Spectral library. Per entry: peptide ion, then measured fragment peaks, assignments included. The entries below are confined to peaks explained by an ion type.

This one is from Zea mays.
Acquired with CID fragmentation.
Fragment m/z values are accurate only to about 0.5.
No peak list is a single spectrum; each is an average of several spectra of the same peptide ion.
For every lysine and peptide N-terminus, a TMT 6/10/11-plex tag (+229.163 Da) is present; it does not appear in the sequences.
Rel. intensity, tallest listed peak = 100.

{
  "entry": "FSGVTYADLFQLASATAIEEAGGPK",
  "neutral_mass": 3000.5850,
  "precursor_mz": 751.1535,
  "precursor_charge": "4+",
  "peak_mz": [1265.26, 1070.48, 1043.59, 987.04, 951.92, 937.62, 910.06, 836.70, 821.79, 786.39, 777.62, 715.95, 703.53, 680.42, 671.62, 658.44, 637.02, 588.56, 587.57, 550.97, 531.56, 530.43, 521.51, 515.45, 474.30, 473.43, 376.41, 237.32],
  "ab": [32, 9, 47, 16, 21, 12, 8, 18, 100, 79, 12, 59, 9, 30, 9, 7, 31, 7, 63, 17, 13, 88, 6, 13, 15, 100, 29, 12],
  "assignment": ["b23++", "b8", "b18++", "b17++", "b16++", "b7-H2O", "y16++", "y15++", "b13++", "b12++", "b12-H2O++", "y13++", "b5-H2O", "y12++", "y12-H2O++", "y5", "y11++", "y4 13C", "y4", "y9++", "y3 13C", "y3", "b3", "y8++", "y2 13C", "y2", "y1", "y2++"]
}
Confidence: near certain

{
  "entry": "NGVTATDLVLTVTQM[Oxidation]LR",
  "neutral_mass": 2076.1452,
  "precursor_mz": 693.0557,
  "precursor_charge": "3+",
  "peak_mz": [1213.82, 1100.44, 1001.47, 977.62, 959.64, 951.96, 895.55, 888.56, 886.74, 864.56, 773.48, 763.58, 757.93, 698.51, 665.46, 664.33, 657.74, 654.50, 652.94, 648.92, 607.34, 583.40, 563.32, 550.67, 501.17, 500.38, 435.46, 401.24, 288.31],
  "ab": [6, 29, 20, 24, 12, 91, 100, 12, 14, 33, 9, 25, 60, 11, 9, 93, 54, 10, 7, 18, 23, 4, 29, 66, 17, 6, 33, 3, 9],
  "assignment": ["b10", "b9", "b8", "y8", "y8-H2O", "b16++", "b15++", "b7", "b15-H2O++", "y7", "b6", "y6", "b13++", "b12-H2O++", "y5 13C", "y5", "b11++", "b5-H2O", "y11++", "b11-H2O++", "b10++", "b4-H2O", "y4", "b9++", "b8++", "b3", "y3", "b2", "y2"]
}
Confidence: near certain